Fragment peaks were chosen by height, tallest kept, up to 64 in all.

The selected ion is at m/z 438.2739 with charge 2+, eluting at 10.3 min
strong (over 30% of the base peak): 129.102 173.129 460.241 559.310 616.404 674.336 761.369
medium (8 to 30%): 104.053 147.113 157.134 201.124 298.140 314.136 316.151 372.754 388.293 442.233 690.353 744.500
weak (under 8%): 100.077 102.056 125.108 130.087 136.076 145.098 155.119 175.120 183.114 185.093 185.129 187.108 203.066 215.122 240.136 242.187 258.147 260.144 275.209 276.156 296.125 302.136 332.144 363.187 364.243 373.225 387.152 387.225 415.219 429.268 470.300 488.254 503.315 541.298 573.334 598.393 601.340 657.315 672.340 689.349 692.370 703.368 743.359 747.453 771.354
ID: MKLDIKK [toss-up, 50%]; else MKIDIKK [toss-up, 50%]
Mass alone cannot separate the I and L versions.
Neutral mass: 874.533 Da
Peak labels (first sequence): 104.05 imm M; 129.10 y1-H2O; 130.09 y1-NH3; 147.11 y1; 260.14 b2; 275.21 y2; 364.24 y6-NH3 2+; 372.75 y6 2+; 373.23 b3; 388.29 y3; 429.27 prec-H2O 2+; 470.30 internal KLDI; 488.25 b4; 503.32 y4; 598.39 y5-H2O; 601.34 b5; 616.40 y5; 744.50 y6

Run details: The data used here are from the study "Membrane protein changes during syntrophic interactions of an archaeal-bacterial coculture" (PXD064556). Species in the dataset: Nitratidesulfovibrio vulgaris str. Hildenborough and Methanococcus maripaludis S2. Sample details: treatment: monoculture; material: whole cells; medium: CCMA medium, anaerobic, 37 °C; time: stationary phase. Digestion was done with trypsin. The peptide ions were fragmented by HCD; the mass spectrometer was Orbitrap Exploris 480.